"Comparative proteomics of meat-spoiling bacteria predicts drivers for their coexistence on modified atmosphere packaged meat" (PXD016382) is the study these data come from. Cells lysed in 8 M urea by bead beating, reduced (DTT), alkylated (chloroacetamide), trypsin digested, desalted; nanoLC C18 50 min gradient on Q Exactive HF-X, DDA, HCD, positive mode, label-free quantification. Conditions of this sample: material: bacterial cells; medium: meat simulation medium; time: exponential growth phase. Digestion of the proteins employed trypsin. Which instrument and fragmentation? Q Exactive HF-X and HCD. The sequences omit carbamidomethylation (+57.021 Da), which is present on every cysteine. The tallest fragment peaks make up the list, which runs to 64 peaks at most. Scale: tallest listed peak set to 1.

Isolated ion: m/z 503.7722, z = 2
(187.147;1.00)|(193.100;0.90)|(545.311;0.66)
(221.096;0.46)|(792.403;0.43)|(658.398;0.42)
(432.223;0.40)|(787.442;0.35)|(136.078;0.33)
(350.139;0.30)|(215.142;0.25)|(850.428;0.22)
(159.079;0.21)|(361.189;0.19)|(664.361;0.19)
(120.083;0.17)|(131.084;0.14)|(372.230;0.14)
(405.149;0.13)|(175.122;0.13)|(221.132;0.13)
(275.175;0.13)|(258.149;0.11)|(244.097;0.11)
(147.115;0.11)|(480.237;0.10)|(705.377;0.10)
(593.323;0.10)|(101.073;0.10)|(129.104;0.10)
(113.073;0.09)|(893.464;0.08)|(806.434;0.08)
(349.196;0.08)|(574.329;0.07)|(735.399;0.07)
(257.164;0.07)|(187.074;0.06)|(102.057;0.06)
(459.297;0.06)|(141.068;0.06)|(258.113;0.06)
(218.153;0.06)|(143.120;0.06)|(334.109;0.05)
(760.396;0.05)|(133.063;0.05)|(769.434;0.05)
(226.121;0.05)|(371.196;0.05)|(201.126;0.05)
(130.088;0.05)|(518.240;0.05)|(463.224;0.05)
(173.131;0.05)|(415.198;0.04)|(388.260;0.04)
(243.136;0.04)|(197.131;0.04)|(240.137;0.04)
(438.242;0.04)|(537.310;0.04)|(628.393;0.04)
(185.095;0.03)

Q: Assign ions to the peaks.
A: {"y1": 147.12, "y2": 275.18, "y3": 388.26, "y4": 459.30, "y5": 574.33, "y6": 705.38, "y7": 792.40, "b2": 215.14, "y1-H2O": 129.10, "y1-NH3": 130.09, "y2-H2O": 257.16, "y2-NH3": 258.15, "b2-H2O": 197.13, "a2": 187.15, "SMD internal": 334.11, "SMDA internal": 405.15, "Q immonium": 101.07}

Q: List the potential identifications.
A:
* TLSMDAIQK (confidence 99%)
Probably mixed in: GYEIIAGER (2+, m/z 504.27): y1 175.12, b2 221.10, b3 350.14, y3 361.19, y4 432.22, b4 463.22, y5 545.31, y6 658.40, y7 787.44